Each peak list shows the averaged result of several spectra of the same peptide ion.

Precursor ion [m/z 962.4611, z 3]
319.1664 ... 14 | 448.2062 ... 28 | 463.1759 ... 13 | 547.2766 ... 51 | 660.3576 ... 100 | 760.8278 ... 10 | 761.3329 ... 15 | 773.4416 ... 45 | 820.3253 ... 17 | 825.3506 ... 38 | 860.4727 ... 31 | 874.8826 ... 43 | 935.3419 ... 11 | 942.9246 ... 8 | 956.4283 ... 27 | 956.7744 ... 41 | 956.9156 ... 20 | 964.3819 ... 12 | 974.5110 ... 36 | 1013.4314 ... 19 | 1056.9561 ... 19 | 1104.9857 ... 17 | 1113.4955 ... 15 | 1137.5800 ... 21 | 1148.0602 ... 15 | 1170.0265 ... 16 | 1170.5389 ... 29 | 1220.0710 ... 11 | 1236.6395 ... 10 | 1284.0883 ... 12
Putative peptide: GEEFEDLDDTQKLEVYNSIIVESGR [99%]
PTMs: none
Explained intensity: 87%
Ion assignments: y6 = 660.3576, y5 = 547.2766, y7 = 773.4416, b15++ = 874.8826, parent-NH3+++ = 956.7744, b14++ = 825.3506, y9 = 974.5110, y8 = 860.4727, b20++ M+1 = 1170.5389, y4 = 448.2062, y10 = 1137.5800, b17++ = 1013.4314, b18++ = 1056.9561, b19-NH3++ = 1104.9857, b7 = 820.3253, b20++ = 1170.0265, b13++ M+1 = 761.3329, b19++ = 1113.4955, y3 = 319.1664, b4 = 463.1759, b22++ = 1284.0883, b8 = 935.3419, b13++ = 760.8278, y11 = 1236.6395

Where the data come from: The sample originates from Zea mays. Which fragmentation method? CID.